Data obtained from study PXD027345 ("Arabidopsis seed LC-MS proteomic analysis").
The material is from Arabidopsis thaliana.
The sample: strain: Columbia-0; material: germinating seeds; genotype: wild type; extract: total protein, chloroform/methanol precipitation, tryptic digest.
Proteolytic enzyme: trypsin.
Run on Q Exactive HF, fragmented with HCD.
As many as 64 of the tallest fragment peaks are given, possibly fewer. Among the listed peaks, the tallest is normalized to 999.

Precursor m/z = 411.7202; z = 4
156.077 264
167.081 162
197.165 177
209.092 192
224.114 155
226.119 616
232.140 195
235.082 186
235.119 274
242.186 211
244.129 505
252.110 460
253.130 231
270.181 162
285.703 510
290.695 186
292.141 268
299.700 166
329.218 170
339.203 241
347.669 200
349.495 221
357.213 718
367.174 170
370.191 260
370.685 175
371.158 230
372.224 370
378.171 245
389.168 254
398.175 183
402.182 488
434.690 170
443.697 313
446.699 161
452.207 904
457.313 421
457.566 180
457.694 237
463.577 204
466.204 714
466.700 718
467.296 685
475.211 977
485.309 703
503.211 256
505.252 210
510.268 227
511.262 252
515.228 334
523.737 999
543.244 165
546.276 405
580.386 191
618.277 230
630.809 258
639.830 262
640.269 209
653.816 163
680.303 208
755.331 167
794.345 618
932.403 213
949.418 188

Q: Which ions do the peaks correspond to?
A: 253.13 y2, 367.17 y3, 618.28 y5, 755.33 y6, 378.17 y6²⁺, 446.70 y7²⁺, 949.42 y8, 475.21 y8²⁺, 523.74 y9²⁺, 349.50 y9³⁺, 242.19 b2, 357.21 b3, 485.31 b4, 299.70 b5²⁺, 510.27 b13³⁺, 235.12 y2-H2O, 466.70 y8-NH3²⁺, 515.23 y9-NH3²⁺, 339.20 b3-H2O, 467.30 b4-H2O, 580.39 b5-H2O, 290.70 b5-H2O²⁺, 329.22 a3, 457.31 a4, 224.11 int(HN-CO), 244.13 int(KD), 252.11 int(HN), 292.14 int(PGH), 372.22 int(KDK), 389.17 int(HHN), 503.21 int(HNHN), 543.24 int(PGHHN), 680.30 int(PGHHNH)

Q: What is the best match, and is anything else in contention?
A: IKDKLPGHHNHNHP [almost certain]